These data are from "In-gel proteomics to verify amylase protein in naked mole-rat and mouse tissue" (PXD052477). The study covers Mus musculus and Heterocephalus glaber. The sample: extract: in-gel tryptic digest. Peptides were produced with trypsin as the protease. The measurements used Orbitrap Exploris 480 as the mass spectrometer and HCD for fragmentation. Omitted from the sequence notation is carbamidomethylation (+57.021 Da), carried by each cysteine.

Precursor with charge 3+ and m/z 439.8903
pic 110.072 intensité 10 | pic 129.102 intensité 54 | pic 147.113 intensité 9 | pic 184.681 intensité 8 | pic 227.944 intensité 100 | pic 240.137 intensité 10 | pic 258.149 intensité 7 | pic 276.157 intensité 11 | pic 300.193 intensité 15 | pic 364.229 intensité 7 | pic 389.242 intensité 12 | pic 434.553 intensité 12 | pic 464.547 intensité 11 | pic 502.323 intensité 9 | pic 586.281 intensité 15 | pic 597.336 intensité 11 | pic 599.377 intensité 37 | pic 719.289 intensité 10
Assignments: 129.102 is y(1)-H2O; 599.377 is y(5); 300.193 is y(5)^2+; 389.242 is y(3); 276.157 is y(2); 719.289 is b(6); 147.113 is y(1); 258.149 is y(2)-H2O
Likeliest peptide: MCLEANIPLEK [0.75] / MCLEANPILEK [0.15]